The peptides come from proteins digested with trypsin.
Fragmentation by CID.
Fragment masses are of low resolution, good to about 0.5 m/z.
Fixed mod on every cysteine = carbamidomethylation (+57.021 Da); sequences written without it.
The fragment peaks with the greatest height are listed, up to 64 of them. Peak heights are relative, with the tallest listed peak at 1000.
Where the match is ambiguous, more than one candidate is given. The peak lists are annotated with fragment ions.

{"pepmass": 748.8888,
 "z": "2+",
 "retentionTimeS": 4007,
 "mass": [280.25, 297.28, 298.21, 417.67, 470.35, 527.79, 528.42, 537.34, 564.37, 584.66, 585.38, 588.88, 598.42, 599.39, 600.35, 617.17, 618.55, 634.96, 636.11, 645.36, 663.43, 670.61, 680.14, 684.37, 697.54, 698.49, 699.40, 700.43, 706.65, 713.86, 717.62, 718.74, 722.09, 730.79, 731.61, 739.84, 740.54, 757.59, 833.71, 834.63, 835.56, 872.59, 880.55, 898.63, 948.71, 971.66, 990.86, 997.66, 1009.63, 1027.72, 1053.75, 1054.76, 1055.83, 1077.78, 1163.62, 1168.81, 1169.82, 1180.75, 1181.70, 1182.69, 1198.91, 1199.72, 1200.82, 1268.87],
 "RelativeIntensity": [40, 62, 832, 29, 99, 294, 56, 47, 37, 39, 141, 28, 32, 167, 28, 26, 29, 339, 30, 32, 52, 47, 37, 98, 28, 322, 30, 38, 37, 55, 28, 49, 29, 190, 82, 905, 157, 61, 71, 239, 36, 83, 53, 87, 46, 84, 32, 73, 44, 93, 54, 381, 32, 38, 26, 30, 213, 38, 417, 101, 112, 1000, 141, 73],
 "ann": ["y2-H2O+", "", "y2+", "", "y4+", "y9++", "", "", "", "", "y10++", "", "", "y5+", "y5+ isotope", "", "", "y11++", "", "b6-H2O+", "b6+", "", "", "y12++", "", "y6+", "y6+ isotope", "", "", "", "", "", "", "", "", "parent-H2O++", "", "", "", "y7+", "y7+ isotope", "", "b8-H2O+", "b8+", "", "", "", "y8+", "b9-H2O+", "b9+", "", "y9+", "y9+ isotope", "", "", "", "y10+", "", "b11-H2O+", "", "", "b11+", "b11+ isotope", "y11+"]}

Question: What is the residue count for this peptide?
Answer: 13 residues in total.

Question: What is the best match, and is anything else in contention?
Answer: EVVDGYK(+8)VEGDLR(+10)
Match confidence: 99%
Not ruled out: none in contention

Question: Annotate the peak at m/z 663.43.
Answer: The ion observed at m/z 663.43 is b6+. It represents the first 6 residues (EVVDGY), charge 1+.

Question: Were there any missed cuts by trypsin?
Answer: No.